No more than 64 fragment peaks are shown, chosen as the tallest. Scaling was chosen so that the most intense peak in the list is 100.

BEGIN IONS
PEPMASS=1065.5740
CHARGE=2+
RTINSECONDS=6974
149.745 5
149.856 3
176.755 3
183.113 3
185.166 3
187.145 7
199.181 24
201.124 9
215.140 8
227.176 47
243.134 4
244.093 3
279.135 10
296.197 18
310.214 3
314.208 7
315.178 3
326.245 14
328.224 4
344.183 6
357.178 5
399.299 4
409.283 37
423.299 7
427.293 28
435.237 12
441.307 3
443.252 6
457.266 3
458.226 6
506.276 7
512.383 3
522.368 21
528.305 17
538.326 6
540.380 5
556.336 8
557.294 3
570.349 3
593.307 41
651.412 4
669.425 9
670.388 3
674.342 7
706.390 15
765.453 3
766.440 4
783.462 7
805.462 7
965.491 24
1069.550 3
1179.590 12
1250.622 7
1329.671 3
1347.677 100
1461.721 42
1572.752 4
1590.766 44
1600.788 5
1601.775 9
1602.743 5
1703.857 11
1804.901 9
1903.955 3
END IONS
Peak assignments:
y(12) 1347.677
b(2) 227.176
y(14) 1590.766
y(13) 1461.721
y(5) 593.307
b(4)-H2O 409.283
b(4) 427.293
a(2) 199.181
y(8) 965.491
b(5)-H2O 522.368
internal-IVT-H2O 296.197
y(6) 706.390
b(3) 326.245
y(10) 1179.590
y(3) 435.237
y(15) 1703.857
y(2) 279.135
internal-VT 201.124
y(16) 1804.901
b(6) 669.425
internal-TI 215.140
y(7) 805.462
y(4) 506.276
y(12)^2 674.342
b(7) 783.462
y(11) 1250.622
internal-TI-CO 187.145
internal-IVT 314.208
internal-TIE 344.183
internal-TIEN 458.226
internal-VTIE 443.252
b(5) 540.380
internal-IEN 357.178
y(14)-H2O 1572.752
a(4) 399.299
b(6)-H2O 651.412
internal-IE 243.134
b(7)-NH3 766.440
y(17) 1903.955
internal-EN 244.093
a(5) 512.383
y(12)-H2O 1329.671
internal-SAR 315.178
b(7)-H2O 765.453
internal-VT-H2O 183.113
Best match: IIVTIENPADVC[+57.0215]VISARPY, confident
Formula: C95H156N24O29S | Monoisotopic mass: 2129.1191 Da | Precursor mass error: +6.7 ppm | Cleavages seen: 15 of 18 | Protein's organism: Nematostella vectensis | Termini: one end was not made by the enzyme | Residues the ladder does not order: D10-V11, P18-Y19

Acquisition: Species: Nematostella vectensis. The peptides come from proteins digested with trypsin. Measured on Q Exactive (HCD).